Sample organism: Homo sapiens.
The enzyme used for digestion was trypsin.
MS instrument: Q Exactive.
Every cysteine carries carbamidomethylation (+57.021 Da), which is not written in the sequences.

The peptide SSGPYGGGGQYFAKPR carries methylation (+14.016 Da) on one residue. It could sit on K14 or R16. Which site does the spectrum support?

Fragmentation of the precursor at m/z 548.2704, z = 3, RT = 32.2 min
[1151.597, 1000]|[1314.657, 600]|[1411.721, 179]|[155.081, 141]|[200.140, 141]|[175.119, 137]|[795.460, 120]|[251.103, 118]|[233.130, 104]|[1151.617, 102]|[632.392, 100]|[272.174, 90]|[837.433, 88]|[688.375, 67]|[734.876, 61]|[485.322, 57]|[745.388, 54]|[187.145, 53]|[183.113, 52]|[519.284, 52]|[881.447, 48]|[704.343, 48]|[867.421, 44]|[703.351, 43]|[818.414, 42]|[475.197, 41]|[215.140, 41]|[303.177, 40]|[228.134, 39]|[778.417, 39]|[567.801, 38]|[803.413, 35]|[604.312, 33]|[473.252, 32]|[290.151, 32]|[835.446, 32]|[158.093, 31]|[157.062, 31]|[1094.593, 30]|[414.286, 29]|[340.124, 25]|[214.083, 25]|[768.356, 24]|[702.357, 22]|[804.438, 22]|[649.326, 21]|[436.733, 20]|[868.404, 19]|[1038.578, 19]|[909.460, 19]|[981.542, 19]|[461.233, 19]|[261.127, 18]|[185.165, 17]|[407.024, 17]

Site = K14; peptide = SSGPYGGGGQYFAK(me)PR. K14 fits y1 at 175.119 and y2 at 272.174; the alternative, R16, fails to.

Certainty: 0.90
Ions assigned:
155.081,internal GP
157.062,b2-H2O
158.093,y1-NH3
175.119,y1
214.083,b3-H2O
233.130,internal PY-CO
261.127,internal PY
272.174,y2
414.286,y3
485.322,y4
519.284,y9++
632.392,y5
649.326,y12-NH3++
734.876,y14++
795.460,y6
1094.593,y10
1151.597,y11
1314.657,y12
1411.721,y13